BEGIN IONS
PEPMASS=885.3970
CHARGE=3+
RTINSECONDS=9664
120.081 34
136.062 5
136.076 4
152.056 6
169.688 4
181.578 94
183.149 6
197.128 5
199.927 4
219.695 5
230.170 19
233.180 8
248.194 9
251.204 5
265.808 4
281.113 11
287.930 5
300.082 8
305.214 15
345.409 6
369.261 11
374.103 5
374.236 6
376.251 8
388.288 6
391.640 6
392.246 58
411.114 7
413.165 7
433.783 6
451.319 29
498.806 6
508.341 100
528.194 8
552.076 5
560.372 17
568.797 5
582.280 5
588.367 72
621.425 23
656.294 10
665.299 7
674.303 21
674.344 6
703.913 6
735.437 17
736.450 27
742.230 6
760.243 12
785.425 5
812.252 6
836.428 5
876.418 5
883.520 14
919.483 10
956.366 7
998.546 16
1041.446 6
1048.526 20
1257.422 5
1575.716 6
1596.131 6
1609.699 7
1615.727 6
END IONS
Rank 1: (tmtpro)-SPVFS(ph)DEDS(ph)DLDFDIGK(tmtpro)
Probability correct: 0.99
PTMs: a TMTpro tag on the N-terminus, phosphorylation on S5, phosphorylation on S9 and a TMTpro tag on K17 | Chemical formula: C98[13C]14H172N20[15N]4O45P2 | Calculated mass: 2653.1735 Da | Bond coverage: 9 of 16 | Protein: U3 small nucleolar ribonucleoprotein protein MPP10 (Mphosph10, Q810V0) | Position in protein: 164-180 | Taxon: Mus musculus | Precursor neutral mass: 2653.169 Da | Order not shown by the fragments: P2-V3, S5-L11
Ions assigned:
  120.081 imm F
  197.128 internal PV
  305.214 whole tag
  392.246 b1
  451.319 y1
  508.341 y2
  560.372 a3
  588.367 b3
  621.425 y3
  735.437 b4
  736.450 y4
  883.520 y5
  919.483 b6-H3PO4
  998.546 y6
  1048.526 b7-H3PO4

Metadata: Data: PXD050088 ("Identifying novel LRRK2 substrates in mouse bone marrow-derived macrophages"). The sample analysed here came from Mus musculus. The study asks how the Parkinson's disease-linked LRRK2 G2019S variant, and a kinase-dead D1994A mutant, change LRRK2 substrate phosphorylation in mouse bone marrow-derived macrophages after lysosomal damage. Wild-type and mutant macrophages, untreated or treated with LLOMe, were compared by TMTpro 16-plex proteomics and phosphoproteomics with four replicates per condition. Cells lysed in urea buffer, reduced, alkylated, digested with LysC and trypsin, TMTpro 16-plex labelled and pooled. Phosphopeptides enriched by sequential metal oxide affinity chromatography (SMOAC), basic reversed-phase fractionated, analysed on an Orbitrap Eclipse with HCD MS2 or SPS MS3. Experimental condition: material: bone marrow-derived macrophages. Proteins were subjected to digestion with trypsin. Acquired on Orbitrap Eclipse with HCD.